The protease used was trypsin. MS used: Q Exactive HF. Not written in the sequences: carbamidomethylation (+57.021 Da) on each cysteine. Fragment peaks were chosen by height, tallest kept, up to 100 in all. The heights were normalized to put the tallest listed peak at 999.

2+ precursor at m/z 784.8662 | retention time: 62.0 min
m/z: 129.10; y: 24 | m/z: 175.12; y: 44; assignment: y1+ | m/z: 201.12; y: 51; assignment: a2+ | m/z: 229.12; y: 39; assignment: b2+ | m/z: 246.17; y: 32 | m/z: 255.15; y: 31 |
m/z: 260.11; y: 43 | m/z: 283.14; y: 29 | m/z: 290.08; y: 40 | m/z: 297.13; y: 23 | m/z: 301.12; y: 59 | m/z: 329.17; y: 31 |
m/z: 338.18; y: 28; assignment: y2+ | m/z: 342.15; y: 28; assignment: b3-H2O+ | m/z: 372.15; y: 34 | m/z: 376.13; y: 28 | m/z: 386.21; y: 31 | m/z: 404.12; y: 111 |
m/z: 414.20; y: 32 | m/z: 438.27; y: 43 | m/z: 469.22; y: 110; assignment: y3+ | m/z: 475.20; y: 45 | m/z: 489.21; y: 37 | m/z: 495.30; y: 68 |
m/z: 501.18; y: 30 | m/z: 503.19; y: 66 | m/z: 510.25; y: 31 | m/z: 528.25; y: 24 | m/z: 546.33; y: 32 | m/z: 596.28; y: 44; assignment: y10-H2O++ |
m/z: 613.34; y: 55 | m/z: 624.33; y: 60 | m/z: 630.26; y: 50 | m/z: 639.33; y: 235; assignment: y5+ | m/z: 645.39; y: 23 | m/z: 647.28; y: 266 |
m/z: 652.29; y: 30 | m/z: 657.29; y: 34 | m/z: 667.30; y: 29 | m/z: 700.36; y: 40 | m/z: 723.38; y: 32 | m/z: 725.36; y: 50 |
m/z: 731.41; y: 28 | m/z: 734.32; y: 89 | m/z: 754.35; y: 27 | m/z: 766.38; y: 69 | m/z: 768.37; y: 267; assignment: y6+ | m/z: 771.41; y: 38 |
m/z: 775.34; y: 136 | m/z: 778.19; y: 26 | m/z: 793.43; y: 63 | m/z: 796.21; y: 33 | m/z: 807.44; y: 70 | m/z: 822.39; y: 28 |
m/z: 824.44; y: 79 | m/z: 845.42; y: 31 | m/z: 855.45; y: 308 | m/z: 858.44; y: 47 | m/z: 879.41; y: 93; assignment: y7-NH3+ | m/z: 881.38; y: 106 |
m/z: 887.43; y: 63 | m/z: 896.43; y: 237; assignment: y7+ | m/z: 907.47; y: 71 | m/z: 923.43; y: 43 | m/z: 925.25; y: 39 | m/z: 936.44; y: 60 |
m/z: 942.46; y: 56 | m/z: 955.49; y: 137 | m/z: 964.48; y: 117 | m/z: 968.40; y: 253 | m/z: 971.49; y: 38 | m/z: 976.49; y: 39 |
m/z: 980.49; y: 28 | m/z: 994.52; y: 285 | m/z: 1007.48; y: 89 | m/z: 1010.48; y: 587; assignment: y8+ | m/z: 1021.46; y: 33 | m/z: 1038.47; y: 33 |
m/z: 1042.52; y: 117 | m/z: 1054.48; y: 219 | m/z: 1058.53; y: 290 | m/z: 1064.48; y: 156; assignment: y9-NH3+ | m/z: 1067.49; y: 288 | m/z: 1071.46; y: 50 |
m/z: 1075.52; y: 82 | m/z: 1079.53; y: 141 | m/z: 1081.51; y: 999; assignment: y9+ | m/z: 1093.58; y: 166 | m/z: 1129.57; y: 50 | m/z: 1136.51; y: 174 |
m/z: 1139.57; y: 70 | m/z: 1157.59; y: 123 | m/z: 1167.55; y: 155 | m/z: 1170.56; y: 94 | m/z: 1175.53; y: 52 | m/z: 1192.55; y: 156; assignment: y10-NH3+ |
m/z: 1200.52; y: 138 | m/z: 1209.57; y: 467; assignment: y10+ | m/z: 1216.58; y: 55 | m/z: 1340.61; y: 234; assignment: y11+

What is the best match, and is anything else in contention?
  EVMQANQEGIMYR, very high

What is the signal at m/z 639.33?
m/z 639.33 represents y5+, namely the last 5 residues (GIMYR), charge 1+.

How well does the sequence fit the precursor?
Theoretical m/z = 784.8634, thus error = +3.5 ppm.